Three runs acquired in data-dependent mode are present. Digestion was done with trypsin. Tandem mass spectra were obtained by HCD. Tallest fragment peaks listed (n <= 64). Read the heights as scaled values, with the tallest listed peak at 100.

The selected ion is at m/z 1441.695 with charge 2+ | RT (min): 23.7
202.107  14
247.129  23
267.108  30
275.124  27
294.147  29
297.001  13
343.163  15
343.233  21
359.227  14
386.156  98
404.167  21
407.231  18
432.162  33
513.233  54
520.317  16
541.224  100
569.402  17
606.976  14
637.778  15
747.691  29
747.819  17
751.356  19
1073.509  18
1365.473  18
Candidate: HEHHPLHGQVMDEQTMVQDILLM[Oxidation]K
Confidence: 90%
Molecular formula: C123H196N36O38S3 | Monoisotopic mass: 2881.3673 Da | Backbone bonds with an ion: 8 of 23 | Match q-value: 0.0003 | Observed mass: 2881.375 Da
Identified fragments: b4 (541.224); b3-H2O (386.156); a4 (513.233); b2 (267.108); y2 (294.147); int(HH) (275.124); int(HH-CO) (247.129); y3-CH4SO (343.233); b3 (404.167); b6 (751.356); b9 (1073.509); y3 (407.231); y5-CH4SO (569.402); y4 (520.317); int(VQD) (343.163)